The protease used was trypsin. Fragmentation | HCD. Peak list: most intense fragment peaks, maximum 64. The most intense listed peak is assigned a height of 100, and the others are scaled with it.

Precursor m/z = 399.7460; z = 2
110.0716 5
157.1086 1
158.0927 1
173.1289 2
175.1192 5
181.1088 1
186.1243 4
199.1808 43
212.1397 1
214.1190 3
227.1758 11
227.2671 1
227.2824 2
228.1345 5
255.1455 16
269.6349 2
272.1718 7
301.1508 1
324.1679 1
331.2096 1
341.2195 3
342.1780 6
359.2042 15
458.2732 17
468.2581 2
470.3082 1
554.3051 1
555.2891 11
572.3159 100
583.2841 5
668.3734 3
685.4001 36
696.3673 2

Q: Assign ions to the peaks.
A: {"572.32": "y5", "199.18": "a2", "685.40": "y6", "458.27": "y4", "255.15": "y2-NH3", "359.20": "y3", "227.18": "b2", "555.29": "y5-NH3", "272.17": "y2", "342.18": "y3-NH3", "228.13": "int. LN", "175.12": "y1", "186.12": "int. NV-CO", "341.22": "b3", "214.12": "int. NV", "668.37": "y6-NH3", "158.09": "y1-NH3", "554.31": "y5-H2O", "301.15": "int. NVS", "157.11": "y1-H2O"}

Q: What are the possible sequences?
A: {"ILNVSPR": "high"}

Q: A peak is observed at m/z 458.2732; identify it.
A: m/z 458.2732 = y4; the last 4 residues (VSPR), charge 1+.

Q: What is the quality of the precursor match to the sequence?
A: The calculated m/z equals 399.7452; accordingly, the error equals +1.9 ppm.

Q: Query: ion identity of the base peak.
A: Assignment for m/z 572.3159: y5, i.e. the last 5 residues (NVSPR), charge 1+.